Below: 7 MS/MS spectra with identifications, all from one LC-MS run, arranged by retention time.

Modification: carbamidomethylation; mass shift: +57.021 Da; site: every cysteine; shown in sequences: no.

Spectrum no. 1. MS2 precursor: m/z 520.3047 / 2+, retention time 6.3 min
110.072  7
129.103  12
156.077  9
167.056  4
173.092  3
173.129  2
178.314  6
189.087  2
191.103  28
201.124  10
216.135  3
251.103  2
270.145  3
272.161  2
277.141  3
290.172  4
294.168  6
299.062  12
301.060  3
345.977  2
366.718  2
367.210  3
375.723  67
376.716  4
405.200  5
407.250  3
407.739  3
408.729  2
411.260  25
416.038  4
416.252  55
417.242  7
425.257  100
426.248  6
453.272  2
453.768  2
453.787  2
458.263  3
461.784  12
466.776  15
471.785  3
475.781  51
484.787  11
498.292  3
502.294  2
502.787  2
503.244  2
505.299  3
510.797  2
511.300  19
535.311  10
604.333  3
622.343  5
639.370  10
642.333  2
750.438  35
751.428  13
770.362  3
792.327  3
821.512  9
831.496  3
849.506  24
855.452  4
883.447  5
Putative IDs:
1. HRLQSKVTA 0.99
Peak annotations: {"110.072": "imm H", "173.092": "y2-H2O", "191.103": "y2", "201.124": "y4-NH3++", "216.135": "internal-SK", "272.161": "y3-H2O", "277.141": "b2-NH3", "290.172": "y3", "294.168": "b2", "366.718": "b6-H2O++", "367.210": "b6-NH3++", "375.723": "b6++", "407.250": "b3", "416.252": "b7-H2O++", "425.257": "b7++", "466.776": "b8-H2O++", "475.781": "b8++", "505.299": "y5", "511.300": "p-H2O++", "535.311": "b4", "604.333": "b5-H2O", "622.343": "b5", "750.438": "b6", "821.512": "a7", "831.496": "b7-H2O", "849.506": "b7"}

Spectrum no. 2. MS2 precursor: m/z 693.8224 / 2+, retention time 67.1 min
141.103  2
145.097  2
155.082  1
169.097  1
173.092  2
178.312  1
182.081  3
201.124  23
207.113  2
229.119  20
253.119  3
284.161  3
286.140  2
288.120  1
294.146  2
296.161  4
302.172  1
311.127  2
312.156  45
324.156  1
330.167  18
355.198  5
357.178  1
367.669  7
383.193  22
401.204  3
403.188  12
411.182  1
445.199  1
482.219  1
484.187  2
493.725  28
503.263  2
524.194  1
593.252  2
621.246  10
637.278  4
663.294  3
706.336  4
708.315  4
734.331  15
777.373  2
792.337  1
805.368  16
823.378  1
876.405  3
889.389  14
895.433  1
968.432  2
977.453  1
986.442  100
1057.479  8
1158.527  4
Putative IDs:
1. N[Deamidated]LTAPPECHLAY 0.99
Peak annotations: {"141.103": "internal-AP-CO", "145.097": "internal-TA-CO", "155.082": "internal-TA-H2O", "169.097": "internal-AP", "173.092": "internal-TA", "182.081": "y1", "201.124": "a2", "229.119": "b2", "253.119": "y2", "302.172": "a3", "312.156": "b3-H2O", "324.156": "internal-PPE", "330.167": "b3", "383.193": "b4-H2O", "401.204": "b4", "411.182": "internal-CHL", "445.199": "y7++", "482.219": "internal-CHLA", "484.187": "internal-PPEC", "493.725": "y8++", "503.263": "y4", "524.194": "internal-PECH", "621.246": "internal-PPECH", "637.278": "internal-PECHL", "663.294": "y5", "706.336": "b7-H2O", "708.315": "internal-PECHLA", "734.331": "internal-PPECHL", "792.337": "y6", "889.389": "y7", "968.432": "y8-H2O", "986.442": "y8", "1057.479": "y9", "1158.527": "y10"}

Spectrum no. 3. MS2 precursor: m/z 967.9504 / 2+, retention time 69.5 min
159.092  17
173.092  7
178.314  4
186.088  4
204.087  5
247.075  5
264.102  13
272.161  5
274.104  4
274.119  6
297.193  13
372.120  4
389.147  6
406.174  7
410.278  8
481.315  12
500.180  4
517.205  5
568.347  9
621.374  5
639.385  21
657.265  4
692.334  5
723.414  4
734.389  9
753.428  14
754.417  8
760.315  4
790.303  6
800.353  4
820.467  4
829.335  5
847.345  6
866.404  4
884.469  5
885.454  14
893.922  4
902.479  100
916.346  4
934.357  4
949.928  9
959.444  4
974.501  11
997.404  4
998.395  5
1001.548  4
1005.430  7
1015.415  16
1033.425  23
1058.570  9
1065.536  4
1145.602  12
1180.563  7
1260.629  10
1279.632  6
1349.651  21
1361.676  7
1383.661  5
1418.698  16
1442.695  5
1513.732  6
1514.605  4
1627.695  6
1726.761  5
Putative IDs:
1. WSDQGTDSGVPAKIASANM 0.99
Peak annotations: {"159.092": "imm W", "186.088": "internal-QG", "247.075": "y2-NH3", "264.102": "y2", "272.161": "internal-IAS", "274.104": "internal-GTD", "274.119": "b2", "297.193": "internal-PAK", "389.147": "b3", "410.278": "internal-PAKI", "481.315": "internal-PAKIA", "500.180": "b4-NH3", "517.205": "b4", "568.347": "internal-PAKIAS", "657.265": "b6-H2O", "734.389": "y7", "790.303": "b7", "866.404": "y18-NH3++", "884.469": "y9-H2O", "885.454": "y9-NH3", "902.479": "y9", "916.346": "b9-H2O", "934.357": "b9", "959.444": "p-NH3++", "1001.548": "y10", "1005.430": "a10", "1015.415": "b10-H2O", "1033.425": "b10", "1058.570": "y11", "1145.602": "y12", "1260.629": "y13", "1361.676": "y14", "1418.698": "y15", "1442.695": "b14", "1513.732": "b15"}

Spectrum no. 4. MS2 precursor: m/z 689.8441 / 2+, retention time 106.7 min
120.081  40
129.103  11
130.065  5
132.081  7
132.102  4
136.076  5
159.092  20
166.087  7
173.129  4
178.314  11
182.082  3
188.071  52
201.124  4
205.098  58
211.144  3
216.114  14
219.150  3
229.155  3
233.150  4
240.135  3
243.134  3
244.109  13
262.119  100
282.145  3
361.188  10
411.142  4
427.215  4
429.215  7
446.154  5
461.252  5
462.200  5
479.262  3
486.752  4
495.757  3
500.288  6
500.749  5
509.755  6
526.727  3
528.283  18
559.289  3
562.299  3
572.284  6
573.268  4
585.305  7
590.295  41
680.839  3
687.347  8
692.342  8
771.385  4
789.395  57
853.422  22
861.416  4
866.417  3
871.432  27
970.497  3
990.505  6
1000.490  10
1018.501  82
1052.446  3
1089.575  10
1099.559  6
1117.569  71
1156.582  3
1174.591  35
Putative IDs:
1. KQGFEPPSFVGW 0.99
Peak annotations: {"120.081": "imm F", "159.092": "imm W", "205.098": "y1", "240.135": "b2-NH3", "244.109": "y2-H2O", "262.119": "y2", "282.145": "internal-PPS", "361.188": "y3", "427.215": "b8-H2O++", "429.215": "internal-PPSF", "461.252": "b4", "462.200": "internal-QGFE", "500.749": "b9-H2O++", "509.755": "b9++", "528.283": "internal-PPSFV", "559.289": "b10++", "562.299": "a5", "572.284": "b5-H2O", "573.268": "b5-NH3", "585.305": "internal-PPSFVG", "590.295": "b5", "680.839": "p-H2O++", "687.347": "b6", "692.342": "y6", "771.385": "y7-H2O", "789.395": "y7", "853.422": "b8-H2O", "871.432": "b8", "990.505": "a9", "1000.490": "b9-H2O", "1018.501": "b9", "1089.575": "a10", "1099.559": "b10-H2O", "1117.569": "b10", "1156.582": "b11-H2O", "1174.591": "b11"}

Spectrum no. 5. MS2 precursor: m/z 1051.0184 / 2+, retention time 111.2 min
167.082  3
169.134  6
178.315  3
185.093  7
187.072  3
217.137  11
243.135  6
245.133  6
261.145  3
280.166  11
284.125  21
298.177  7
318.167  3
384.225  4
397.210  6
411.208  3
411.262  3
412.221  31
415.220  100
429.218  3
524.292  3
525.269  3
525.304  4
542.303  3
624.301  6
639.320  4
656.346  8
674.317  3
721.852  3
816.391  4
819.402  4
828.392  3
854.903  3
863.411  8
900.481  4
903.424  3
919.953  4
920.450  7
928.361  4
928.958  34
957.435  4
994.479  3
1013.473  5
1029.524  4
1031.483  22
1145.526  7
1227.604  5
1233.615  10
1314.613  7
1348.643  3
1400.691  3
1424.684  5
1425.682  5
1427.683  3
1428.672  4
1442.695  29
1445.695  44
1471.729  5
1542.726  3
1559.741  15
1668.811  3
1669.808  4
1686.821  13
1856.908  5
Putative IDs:
1. IMPSLNPDGFEKAASQPGEL 0.99
Peak annotations: {"167.082": "internal-PS-H2O", "185.093": "internal-PS", "187.072": "internal-GE", "217.137": "a2", "243.135": "y2-H2O", "245.133": "b2", "261.145": "y2", "280.166": "internal-PSL-H2O", "284.125": "internal-PGE", "298.177": "internal-PSL", "318.167": "y3", "397.210": "y4-H2O", "411.208": "b4-H2O", "412.221": "internal-PSLN", "415.220": "y4", "429.218": "b4", "524.292": "b5-H2O", "525.269": "y5-H2O", "542.303": "b5", "624.301": "internal-PSLNPD", "639.320": "b6-NH3", "656.346": "b6", "674.317": "internal-PDGFEK", "900.481": "y9", "919.953": "y18-H2O++", "920.450": "y18-NH3++", "928.958": "y18++", "994.479": "y19++", "1029.524": "y10", "1233.615": "y12", "1348.643": "y13", "1400.691": "b13", "1427.683": "y14-H2O", "1428.672": "y14-NH3", "1445.695": "y14", "1471.729": "b14", "1559.741": "y15", "1668.811": "b16-H2O", "1669.808": "b16-NH3", "1686.821": "b16", "1856.908": "y18"}

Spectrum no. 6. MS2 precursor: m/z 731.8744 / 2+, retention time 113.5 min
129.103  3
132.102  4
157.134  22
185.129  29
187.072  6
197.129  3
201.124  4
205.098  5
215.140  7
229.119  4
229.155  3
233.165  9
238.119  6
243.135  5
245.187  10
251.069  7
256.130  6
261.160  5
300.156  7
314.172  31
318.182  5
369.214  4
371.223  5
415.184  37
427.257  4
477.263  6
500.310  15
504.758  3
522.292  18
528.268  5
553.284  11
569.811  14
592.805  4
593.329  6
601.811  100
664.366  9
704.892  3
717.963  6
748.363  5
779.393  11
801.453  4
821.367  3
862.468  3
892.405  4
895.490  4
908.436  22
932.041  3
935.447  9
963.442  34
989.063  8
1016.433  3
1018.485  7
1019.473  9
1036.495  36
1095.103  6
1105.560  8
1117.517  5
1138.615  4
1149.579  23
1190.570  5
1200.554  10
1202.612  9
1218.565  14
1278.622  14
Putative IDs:
1. ALEIQEDAAPGTLL with a sodium ion in place of a proton (+21.982 Da); the site is not settled 0.90
Peak annotations: {"132.102": "y1", "157.134": "a2", "185.129": "b2", "197.129": "internal-TL-H2O", "215.140": "internal-TL", "238.119": "internal-PGT-H2O", "243.135": "internal-LE", "245.187": "y2", "256.130": "internal-PGT", "314.172": "b3", "369.214": "internal-PGTL", "427.257": "b4", "500.310": "y5", "779.393": "y8", "821.367": "b7", "892.405": "b8", "908.436": "y9", "935.447": "a9", "963.442": "b9", "1018.485": "y10-H2O", "1019.473": "y10-NH3", "1036.495": "y10", "1117.517": "b11", "1149.579": "y11", "1190.570": "a12", "1200.554": "b12-H2O", "1218.565": "b12", "1278.622": "y12"}

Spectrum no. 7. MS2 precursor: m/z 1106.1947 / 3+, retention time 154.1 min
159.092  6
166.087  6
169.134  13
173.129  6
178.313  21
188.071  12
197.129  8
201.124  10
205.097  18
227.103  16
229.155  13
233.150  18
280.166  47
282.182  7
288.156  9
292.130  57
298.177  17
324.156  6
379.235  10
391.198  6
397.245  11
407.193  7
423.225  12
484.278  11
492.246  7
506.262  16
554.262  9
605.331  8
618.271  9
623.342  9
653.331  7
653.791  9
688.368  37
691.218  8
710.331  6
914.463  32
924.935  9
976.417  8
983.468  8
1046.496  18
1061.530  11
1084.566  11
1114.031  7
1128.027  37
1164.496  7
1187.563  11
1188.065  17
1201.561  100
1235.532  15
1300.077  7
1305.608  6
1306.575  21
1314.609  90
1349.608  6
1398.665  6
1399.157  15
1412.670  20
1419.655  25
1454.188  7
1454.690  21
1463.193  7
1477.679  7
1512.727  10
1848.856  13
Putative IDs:
1. APCSRSTSESTAALGCLVKDYFPEPVTVSW via the M+1 peak 0.90
Peak annotations: {"159.092": "imm W", "169.134": "internal-PV-CO", "173.129": "internal-VT-CO", "197.129": "internal-PV", "201.124": "internal-VT", "205.097": "y1", "227.103": "internal-PE", "280.166": "internal-PVT-H2O", "288.156": "internal-TVS", "292.130": "y2", "298.177": "internal-PVT", "324.156": "internal-PEP", "391.198": "y3", "397.245": "internal-PVTV", "407.193": "internal-KDY", "423.225": "internal-PEPV", "484.278": "internal-PVTVS", "492.246": "y4", "506.262": "internal-VKDY", "554.262": "internal-KDYF", "618.271": "b12++", "623.342": "internal-PEPVTV", "653.791": "b13++", "688.368": "y6", "710.331": "b14++", "914.463": "y8", "924.935": "b18++", "976.417": "b9", "1046.496": "b20++", "1061.530": "y9", "1128.027": "b21++", "1164.496": "b11", "1201.561": "b22++", "1235.532": "b12", "1305.608": "b24-H2O++", "1306.575": "b13", "1314.609": "b24++", "1412.670": "b26++", "1419.655": "b14", "1454.188": "b27-H2O++", "1454.690": "b27-NH3++", "1463.193": "b27++", "1512.727": "b28++", "1848.856": "b18"}

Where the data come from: The sample was prepared from Homo sapiens. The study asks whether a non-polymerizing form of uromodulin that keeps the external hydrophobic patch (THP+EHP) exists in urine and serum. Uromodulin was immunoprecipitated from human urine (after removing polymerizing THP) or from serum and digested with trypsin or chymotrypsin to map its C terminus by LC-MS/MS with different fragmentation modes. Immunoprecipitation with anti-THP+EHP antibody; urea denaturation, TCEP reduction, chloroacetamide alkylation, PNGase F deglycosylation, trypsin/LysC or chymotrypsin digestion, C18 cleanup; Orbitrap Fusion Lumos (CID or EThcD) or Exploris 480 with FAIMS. Sample details: method: Orbitrap Fusion Lumos, chymotrypsin digest, EThcD. Digestion of the proteins employed chymotrypsin. Dissociation method: HCD.